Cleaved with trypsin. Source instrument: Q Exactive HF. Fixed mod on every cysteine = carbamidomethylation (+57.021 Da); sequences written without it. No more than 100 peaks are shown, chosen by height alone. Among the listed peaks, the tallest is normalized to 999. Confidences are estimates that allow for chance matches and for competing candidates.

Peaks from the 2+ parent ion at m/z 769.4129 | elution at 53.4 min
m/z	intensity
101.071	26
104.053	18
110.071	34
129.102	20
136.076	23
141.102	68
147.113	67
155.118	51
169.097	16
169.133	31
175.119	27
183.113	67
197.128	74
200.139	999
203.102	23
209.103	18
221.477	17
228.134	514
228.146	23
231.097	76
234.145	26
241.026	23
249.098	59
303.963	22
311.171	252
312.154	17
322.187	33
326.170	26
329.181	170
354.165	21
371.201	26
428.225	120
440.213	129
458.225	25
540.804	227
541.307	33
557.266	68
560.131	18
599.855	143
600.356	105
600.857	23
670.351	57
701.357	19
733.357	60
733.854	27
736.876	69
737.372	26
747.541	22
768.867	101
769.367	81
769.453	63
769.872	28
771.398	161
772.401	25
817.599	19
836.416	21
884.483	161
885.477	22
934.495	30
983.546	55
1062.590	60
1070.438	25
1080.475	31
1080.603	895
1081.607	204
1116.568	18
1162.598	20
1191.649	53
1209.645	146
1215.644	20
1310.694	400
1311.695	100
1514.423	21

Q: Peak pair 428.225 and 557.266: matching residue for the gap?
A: The step is 129.041; glutamate (E) has residue mass 129.043 and matches it.

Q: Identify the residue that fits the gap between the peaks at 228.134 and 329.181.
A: The spacing comes out at 101.047. That corresponds to threonine (T), residue mass 101.048.

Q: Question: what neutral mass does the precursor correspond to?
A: The calculation (m/z − 1.00728) × 2 returns 1536.811 Da.

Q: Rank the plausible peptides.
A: NITEPVITLEGHSK (prob. 99%)

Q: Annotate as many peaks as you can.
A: 110.071 -> imm. H, 129.102 -> y1-H2O, 147.113 -> y1, 169.133 -> int(PV-CO), 197.128 -> int(PV), 200.139 -> a2, 203.102 -> int(TE-CO), 228.134 -> b2, 231.097 -> int(TE), 234.145 -> y2, 311.171 -> b3-H2O, 312.154 -> b3-NH3, 326.170 -> int(EPV), 329.181 -> b3, 371.201 -> y3, 428.225 -> y4, 440.213 -> b4-H2O, 458.225 -> b4, 540.804 -> y10^2+, 541.307 -> y10^2+ iso1, 557.266 -> y5, 670.351 -> y6, 771.398 -> y7, 772.401 -> y7 iso1, 884.483 -> y8, 983.546 -> y9, 1062.590 -> y10-H2O, 1080.603 -> y10, 1081.607 -> y10 iso1, 1209.645 -> y11, 1310.694 -> y12, 1311.695 -> y12 iso1

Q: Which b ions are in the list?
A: b2, b3 and b4.

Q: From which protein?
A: Coronin-6 (Coro6, Q920M5), residues 119 to 132.